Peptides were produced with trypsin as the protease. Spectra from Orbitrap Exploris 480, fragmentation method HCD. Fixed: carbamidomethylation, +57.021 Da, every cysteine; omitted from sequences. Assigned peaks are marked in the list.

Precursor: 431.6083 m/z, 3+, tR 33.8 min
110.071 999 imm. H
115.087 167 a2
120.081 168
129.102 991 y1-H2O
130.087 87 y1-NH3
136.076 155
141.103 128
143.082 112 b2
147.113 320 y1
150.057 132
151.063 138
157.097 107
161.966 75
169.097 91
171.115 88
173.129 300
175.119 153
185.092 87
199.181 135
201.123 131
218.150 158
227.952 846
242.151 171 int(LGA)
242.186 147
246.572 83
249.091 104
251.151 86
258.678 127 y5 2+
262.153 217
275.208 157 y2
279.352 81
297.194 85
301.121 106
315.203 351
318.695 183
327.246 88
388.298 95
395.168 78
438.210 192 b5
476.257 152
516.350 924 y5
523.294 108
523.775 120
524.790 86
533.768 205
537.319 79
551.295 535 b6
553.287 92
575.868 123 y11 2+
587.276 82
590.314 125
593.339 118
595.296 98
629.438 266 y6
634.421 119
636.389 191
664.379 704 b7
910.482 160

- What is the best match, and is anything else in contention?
  AATHGLLLGALKK, 99%

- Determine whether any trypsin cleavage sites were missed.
  1 left uncut: after K12.

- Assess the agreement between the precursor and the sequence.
  The calculated m/z is 431.6065, so the error is +4.2 ppm.

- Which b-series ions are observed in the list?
  b2, b5, b6 and b7.